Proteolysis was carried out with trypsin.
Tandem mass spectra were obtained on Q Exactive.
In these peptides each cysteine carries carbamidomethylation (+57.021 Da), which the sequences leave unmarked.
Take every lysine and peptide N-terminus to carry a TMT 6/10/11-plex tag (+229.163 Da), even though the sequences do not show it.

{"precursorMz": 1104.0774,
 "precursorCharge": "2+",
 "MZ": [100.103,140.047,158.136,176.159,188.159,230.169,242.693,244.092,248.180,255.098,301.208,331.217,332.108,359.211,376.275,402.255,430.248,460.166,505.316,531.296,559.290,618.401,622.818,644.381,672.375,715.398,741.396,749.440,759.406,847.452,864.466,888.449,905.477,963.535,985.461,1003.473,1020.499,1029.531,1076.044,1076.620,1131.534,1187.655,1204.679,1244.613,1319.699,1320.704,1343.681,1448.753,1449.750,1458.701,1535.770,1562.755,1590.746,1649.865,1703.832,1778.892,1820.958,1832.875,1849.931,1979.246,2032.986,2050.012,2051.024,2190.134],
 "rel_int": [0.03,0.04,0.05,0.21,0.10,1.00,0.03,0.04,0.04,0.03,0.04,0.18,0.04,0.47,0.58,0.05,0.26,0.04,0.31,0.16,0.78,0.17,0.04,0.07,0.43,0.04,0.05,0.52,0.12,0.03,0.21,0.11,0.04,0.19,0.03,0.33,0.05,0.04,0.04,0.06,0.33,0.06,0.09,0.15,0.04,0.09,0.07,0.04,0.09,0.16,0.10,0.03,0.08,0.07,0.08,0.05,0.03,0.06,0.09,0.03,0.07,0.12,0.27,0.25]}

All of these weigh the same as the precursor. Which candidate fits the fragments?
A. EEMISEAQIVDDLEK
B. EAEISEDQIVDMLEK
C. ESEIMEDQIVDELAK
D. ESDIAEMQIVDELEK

EAEISEDQIVDMLEK, listed as B.

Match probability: 99%
Explained peaks:
230.169,whole tag
559.290,b3
376.275,y1
749.440,y4
359.211,b1
672.375,b4
1131.534,b8
1003.473,b7
505.316,y2
430.248,b2
864.466,y5
963.535,y6
331.217,a1
618.401,y3
1458.701,b11
531.296,a3
1244.613,b9
759.406,b5
888.449,b6
1535.770,y11
1204.679,y8
1343.681,b10
644.381,a4
1187.655,y8-NH3
1076.620,y7
402.255,a2
741.396,b5-H2O
244.092,int DQ
1319.699,y9
332.108,int SED
460.166,int SEDQ
1448.753,y10
985.461,b7-H2O